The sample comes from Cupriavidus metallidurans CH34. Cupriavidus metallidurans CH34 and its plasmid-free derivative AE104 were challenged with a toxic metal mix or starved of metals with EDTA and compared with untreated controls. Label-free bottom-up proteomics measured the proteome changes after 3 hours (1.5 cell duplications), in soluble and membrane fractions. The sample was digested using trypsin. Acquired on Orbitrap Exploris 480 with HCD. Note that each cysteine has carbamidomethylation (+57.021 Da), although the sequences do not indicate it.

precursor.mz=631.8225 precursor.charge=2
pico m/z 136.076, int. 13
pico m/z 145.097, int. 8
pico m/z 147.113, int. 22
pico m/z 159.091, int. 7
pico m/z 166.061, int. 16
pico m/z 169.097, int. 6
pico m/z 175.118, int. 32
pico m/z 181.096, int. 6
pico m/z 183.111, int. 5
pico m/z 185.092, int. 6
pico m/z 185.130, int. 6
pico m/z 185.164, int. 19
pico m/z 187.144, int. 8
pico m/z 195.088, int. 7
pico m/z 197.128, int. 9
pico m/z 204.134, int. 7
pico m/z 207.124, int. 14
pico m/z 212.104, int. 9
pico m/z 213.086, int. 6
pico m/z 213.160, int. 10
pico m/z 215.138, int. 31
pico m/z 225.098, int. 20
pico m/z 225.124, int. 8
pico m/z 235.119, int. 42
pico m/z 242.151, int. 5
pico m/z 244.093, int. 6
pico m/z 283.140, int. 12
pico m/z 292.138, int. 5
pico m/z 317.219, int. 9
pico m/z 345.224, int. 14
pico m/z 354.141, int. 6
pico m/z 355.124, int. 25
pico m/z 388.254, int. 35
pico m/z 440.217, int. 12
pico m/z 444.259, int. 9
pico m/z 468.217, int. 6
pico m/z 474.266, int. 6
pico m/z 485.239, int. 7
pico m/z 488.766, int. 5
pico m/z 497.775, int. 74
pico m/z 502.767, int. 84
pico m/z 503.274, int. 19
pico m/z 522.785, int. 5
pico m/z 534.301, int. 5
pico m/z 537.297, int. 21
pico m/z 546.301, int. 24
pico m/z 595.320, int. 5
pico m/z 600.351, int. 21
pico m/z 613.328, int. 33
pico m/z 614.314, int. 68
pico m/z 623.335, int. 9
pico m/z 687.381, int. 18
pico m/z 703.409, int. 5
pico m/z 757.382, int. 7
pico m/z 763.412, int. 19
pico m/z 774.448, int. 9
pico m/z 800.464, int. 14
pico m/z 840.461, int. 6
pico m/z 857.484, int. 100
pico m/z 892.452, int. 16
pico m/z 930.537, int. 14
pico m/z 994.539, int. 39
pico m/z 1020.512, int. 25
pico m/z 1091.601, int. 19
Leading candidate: EIGAEYGVAPTR
Confidence: confident
Chemical formula: C55H87N15O19
Precursor error: +0.1 ppm
Matched intensity: 15%
Bond coverage: 6 of 11
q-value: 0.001
Taxon: Cupriavidus metallidurans
Measured neutral mass: 1261.630 Da
Fragment matches: 136.076 -> imm Y, 175.118 -> y1, 215.138 -> a2, 225.124 -> b2-18, 444.259 -> y4, 600.351 -> y6, 763.412 -> y7, 892.452 -> y8, 1020.512 -> y10